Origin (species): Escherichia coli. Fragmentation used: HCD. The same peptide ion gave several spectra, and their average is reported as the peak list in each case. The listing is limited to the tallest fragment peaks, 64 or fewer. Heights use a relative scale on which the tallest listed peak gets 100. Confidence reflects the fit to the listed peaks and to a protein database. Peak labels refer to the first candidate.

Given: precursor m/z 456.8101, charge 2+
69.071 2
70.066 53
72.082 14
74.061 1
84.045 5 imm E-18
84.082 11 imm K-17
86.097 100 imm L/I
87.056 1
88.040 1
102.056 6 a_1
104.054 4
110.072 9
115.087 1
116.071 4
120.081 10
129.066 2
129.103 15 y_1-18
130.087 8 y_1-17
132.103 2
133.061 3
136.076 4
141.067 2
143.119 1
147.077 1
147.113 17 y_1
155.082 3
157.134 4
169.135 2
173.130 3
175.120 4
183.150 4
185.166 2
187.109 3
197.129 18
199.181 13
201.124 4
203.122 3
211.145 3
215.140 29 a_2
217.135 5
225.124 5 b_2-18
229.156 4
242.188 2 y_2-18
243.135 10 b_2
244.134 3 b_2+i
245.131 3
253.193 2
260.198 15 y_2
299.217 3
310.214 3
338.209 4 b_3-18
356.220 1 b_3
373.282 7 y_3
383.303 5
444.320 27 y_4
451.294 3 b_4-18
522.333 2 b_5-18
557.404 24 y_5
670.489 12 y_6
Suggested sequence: ELIIALIK - confident
Modifications: none
Monoisotopic mass: 911.6056 Da
Share of listed intensity explained: 59%
Order not fixed by the main ion series: E1-L2